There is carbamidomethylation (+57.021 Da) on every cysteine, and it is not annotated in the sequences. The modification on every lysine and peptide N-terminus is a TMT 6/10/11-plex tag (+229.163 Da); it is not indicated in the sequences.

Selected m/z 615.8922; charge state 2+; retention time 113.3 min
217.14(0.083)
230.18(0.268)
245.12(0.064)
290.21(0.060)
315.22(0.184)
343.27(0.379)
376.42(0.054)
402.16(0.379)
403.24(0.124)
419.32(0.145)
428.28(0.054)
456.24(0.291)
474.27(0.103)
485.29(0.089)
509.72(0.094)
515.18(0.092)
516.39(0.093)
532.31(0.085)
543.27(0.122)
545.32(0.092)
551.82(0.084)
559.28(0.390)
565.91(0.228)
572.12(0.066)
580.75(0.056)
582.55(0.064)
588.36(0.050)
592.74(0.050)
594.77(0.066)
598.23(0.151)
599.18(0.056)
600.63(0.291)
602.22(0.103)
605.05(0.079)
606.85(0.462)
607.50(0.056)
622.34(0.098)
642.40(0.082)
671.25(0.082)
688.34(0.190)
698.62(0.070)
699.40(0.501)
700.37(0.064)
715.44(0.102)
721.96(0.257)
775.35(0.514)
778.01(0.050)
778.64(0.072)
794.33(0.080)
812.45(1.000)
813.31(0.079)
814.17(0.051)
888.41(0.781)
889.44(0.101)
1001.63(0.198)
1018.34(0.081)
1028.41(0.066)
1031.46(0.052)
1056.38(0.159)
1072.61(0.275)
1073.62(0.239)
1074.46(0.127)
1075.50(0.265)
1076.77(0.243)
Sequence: LLSGVLPFR
P(correct): 99%
Competing matches: n/a
Modifications: only the fixed ones
Molecular formula: C56[13C]4H100N13[15N]O13
Error: -0.0 ppm
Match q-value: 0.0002
Measured neutral mass: 1229.770 Da
Order not fixed by the main ion series: G4-V5, P7-R9
Fragment assignments: a1 (315.22) | b1 (343.27) | y3-17 (402.16) | y3-17 M+1 (403.24) | y3 (419.32) | a2 (428.28) | b2 (456.24) | y4-17 or a3 (515.18) | y4 (532.31) | b3 (543.27) | parent-18^2 (606.85) | y6 (688.34) | b5 (699.40) | b5 M+1 (700.37) | y7 (775.35) | b6-18 (794.33) | b6 (812.45) | b6 M+1 (813.31) | y8 (888.41) | y8 M+1 (889.44)

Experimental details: The sample was taken from Mus musculus. enzyme=trypsin. Instrument: Orbitrap Fusion Lumos; fragmentation: CID. The fragment scans are low resolution (about ±0.5 m/z).